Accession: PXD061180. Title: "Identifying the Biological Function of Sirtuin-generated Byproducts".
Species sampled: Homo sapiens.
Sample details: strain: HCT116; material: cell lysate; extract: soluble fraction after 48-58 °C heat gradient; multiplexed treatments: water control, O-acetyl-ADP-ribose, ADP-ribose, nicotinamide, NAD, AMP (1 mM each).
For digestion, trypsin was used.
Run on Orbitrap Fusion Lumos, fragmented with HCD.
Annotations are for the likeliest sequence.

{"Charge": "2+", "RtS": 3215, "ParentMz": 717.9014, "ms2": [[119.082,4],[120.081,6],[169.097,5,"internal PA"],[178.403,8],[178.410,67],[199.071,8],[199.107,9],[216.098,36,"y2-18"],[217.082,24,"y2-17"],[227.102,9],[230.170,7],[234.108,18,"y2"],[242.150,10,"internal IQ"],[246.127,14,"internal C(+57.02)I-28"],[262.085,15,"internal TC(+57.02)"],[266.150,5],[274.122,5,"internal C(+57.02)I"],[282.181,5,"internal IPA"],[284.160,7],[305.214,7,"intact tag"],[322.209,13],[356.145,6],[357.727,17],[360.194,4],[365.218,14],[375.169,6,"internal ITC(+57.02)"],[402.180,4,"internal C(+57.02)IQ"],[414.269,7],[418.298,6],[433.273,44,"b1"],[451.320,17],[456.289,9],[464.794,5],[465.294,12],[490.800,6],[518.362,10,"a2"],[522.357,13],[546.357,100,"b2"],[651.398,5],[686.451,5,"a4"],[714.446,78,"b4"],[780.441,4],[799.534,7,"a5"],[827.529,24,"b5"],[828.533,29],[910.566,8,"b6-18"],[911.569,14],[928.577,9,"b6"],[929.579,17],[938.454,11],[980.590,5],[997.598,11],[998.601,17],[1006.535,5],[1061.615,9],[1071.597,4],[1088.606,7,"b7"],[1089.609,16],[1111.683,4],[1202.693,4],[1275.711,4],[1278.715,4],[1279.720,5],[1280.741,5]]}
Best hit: (+304.21)-QIPAITC(+57.02)IQS
Assignment confidence: 99%
Mods: a TMTpro tag on the N-terminus and carbamidomethylation on C7
Calculated mass: 1433.7873 Da
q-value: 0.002
From protein: Ras GTPase-activating-like protein IQGAP1 (IQGAP1, P46940)
Protein positions: 775-784
Neutral mass: 1433.788 Da